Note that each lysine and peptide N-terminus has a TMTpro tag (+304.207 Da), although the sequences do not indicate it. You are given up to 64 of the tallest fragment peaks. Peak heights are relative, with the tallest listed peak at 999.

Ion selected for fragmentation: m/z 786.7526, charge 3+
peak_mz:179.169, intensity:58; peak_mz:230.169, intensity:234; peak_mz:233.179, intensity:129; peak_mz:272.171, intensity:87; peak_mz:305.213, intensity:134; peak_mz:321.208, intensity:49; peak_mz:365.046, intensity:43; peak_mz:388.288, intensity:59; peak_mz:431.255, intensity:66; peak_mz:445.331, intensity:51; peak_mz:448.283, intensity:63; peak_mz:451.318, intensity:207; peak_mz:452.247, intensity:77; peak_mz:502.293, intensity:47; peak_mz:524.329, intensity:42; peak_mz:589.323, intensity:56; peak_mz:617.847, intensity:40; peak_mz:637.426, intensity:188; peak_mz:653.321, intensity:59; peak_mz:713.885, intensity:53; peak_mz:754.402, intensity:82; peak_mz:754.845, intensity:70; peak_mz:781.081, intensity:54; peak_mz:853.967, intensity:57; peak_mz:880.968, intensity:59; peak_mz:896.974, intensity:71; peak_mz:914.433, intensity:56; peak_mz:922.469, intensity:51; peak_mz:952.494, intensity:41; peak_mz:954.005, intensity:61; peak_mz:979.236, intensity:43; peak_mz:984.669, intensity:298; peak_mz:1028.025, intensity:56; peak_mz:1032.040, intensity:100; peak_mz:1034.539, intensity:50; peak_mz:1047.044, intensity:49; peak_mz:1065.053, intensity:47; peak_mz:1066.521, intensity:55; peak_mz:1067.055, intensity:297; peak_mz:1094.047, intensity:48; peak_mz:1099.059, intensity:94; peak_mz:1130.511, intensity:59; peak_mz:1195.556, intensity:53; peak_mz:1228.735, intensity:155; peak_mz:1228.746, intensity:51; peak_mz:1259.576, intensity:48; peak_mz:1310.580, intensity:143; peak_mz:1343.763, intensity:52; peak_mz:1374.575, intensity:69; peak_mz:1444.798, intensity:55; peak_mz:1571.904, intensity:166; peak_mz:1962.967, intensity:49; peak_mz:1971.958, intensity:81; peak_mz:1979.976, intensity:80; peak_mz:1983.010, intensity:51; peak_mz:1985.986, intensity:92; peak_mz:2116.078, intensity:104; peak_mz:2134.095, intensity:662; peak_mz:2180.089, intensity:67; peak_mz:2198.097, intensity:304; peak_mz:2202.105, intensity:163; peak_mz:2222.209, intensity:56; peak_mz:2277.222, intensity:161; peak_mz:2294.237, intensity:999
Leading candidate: M[Oxidation]NSFNTDEDTKK (99%)
Monoisotopic mass: 2357.2355 Da | Mass error: +0.2 ppm | Matched intensity: 24% | Cleavages seen: 8 of 11 | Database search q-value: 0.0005 | Species: Mus musculus | Observed mass: 2357.236 Da | Peptide ends: one end was not made by the enzyme | Order not shown by the fragments: F4-N5, E8-D9, T10-K11
Explained peaks:
peak_mz:179.169, intensity:58, annotation:unassigned; peak_mz:230.169, intensity:234, annotation:unassigned; peak_mz:233.179, intensity:129, annotation:unassigned; peak_mz:272.171, intensity:87, annotation:unassigned; peak_mz:305.213, intensity:134, annotation:intact tag; peak_mz:321.208, intensity:49, annotation:unassigned; peak_mz:365.046, intensity:43, annotation:unassigned; peak_mz:388.288, intensity:59, annotation:unassigned; peak_mz:431.255, intensity:66, annotation:unassigned; peak_mz:445.331, intensity:51, annotation:unassigned; peak_mz:448.283, intensity:63, annotation:unassigned; peak_mz:451.318, intensity:207, annotation:y1; peak_mz:452.247, intensity:77, annotation:b1; peak_mz:502.293, intensity:47, annotation:b2-CH4SO; peak_mz:524.329, intensity:42, annotation:unassigned; peak_mz:589.323, intensity:56, annotation:b3-CH4SO; peak_mz:617.847, intensity:40, annotation:unassigned; peak_mz:637.426, intensity:188, annotation:unassigned; peak_mz:653.321, intensity:59, annotation:b3; peak_mz:713.885, intensity:53, annotation:unassigned; peak_mz:754.402, intensity:82, annotation:unassigned; peak_mz:754.845, intensity:70, annotation:unassigned; peak_mz:781.081, intensity:54, annotation:p-NH3(3+); peak_mz:853.967, intensity:57, annotation:unassigned; peak_mz:880.968, intensity:59, annotation:unassigned; peak_mz:896.974, intensity:71, annotation:y10(2+); peak_mz:914.433, intensity:56, annotation:b5; peak_mz:922.469, intensity:51, annotation:unassigned; peak_mz:952.494, intensity:41, annotation:unassigned; peak_mz:954.005, intensity:61, annotation:y11(2+); peak_mz:979.236, intensity:43, annotation:unassigned; peak_mz:984.669, intensity:298, annotation:y3; peak_mz:1028.025, intensity:56, annotation:unassigned; peak_mz:1032.040, intensity:100, annotation:unassigned; peak_mz:1034.539, intensity:50, annotation:unassigned; peak_mz:1047.044, intensity:49, annotation:unassigned; peak_mz:1065.053, intensity:47, annotation:unassigned; peak_mz:1066.521, intensity:55, annotation:unassigned; peak_mz:1067.055, intensity:297, annotation:unassigned; peak_mz:1094.047, intensity:48, annotation:unassigned; peak_mz:1099.059, intensity:94, annotation:unassigned; peak_mz:1130.511, intensity:59, annotation:b7; peak_mz:1195.556, intensity:53, annotation:b8-CH4SO; peak_mz:1228.735, intensity:155, annotation:y5; peak_mz:1228.746, intensity:51, annotation:unassigned; peak_mz:1259.576, intensity:48, annotation:unassigned; peak_mz:1310.580, intensity:143, annotation:b9-CH4SO; peak_mz:1343.763, intensity:52, annotation:y6; peak_mz:1374.575, intensity:69, annotation:b9; peak_mz:1444.798, intensity:55, annotation:y7; peak_mz:1571.904, intensity:166, annotation:unassigned; peak_mz:1962.967, intensity:49, annotation:unassigned; peak_mz:1971.958, intensity:81, annotation:unassigned; peak_mz:1979.976, intensity:80, annotation:unassigned; peak_mz:1983.010, intensity:51, annotation:unassigned; peak_mz:1985.986, intensity:92, annotation:unassigned; peak_mz:2116.078, intensity:104, annotation:unassigned; peak_mz:2134.095, intensity:662, annotation:unassigned; peak_mz:2180.089, intensity:67, annotation:unassigned; peak_mz:2198.097, intensity:304, annotation:unassigned; peak_mz:2202.105, intensity:163, annotation:unassigned; peak_mz:2222.209, intensity:56, annotation:unassigned; peak_mz:2277.222, intensity:161, annotation:unassigned; peak_mz:2294.237, intensity:999, annotation:unassigned

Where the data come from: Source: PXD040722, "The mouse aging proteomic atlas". The biological source of the sample is Mus musculus. Enzymatic digestion was performed using trypsin. Source instrument: Orbitrap Fusion Lumos.